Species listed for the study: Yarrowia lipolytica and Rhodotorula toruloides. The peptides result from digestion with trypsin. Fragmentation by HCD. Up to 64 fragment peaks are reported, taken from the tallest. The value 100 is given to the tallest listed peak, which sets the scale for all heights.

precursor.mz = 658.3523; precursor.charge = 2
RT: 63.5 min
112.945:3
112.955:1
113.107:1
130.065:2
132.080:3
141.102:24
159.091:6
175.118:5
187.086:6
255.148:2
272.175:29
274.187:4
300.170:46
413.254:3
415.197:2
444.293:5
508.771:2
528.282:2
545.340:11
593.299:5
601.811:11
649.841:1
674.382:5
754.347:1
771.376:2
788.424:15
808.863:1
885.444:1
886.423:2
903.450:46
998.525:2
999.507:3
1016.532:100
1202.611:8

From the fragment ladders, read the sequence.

The precursor ion (m/z 658.3523, charge 2+) has a neutral mass of 1314.690 Da.

y series, C-terminal end first, starting from the mass of water plus a proton (19.018):
y1 175.118: +156.100 = R
y2 274.187: +99.069 = V
y4 444.293: +170.106 = a gap that may be A + V, or G + L/I (this step gives no order)
y5 545.340: +101.047 = T
y6 674.382: +129.042 = E
y7 788.424: +114.042 = N
y8 903.450: +115.026 = D
y9 1016.532: +113.082 = L/I
y10 1202.611: +186.079 = W
Going from the last y ion to the whole peptide (MH+): 113.09 = L/I

b fragments, read from the N-terminus, starting with one proton (1.007):
b2 300.170: +299.163 = a gap that may be L/I + W (this step gives no order)
b3 413.254: +113.084 = L/I
b4 528.282: +115.028 = D

Result: LWLDNET<gap 170.106>VR, incomplete where a mass is shown. L stands for leucine or isoleucine, which have the same mass.

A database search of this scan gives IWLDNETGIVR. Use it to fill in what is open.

GI weighs 170.106, for the gap of 170.106.
Its calculated mass is 1314.693 Da, and the precursor gives 1314.690.

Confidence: 99%
Assignments:
159.091,Imm-W
175.118,y1
272.175,a2
274.187,y2
300.170,b2
413.254,b3
415.197,internal-WLD
444.293,y4
508.771,y9^2
528.282,b4
545.340,y5
593.299,y10-17^2
601.811,y10^2
649.841,prec-17^2
674.382,y6
788.424,y7
885.444,y8-18
886.423,y8-17
903.450,y8
998.525,y9-18
999.507,y9-17
1016.532,y9
1202.611,y10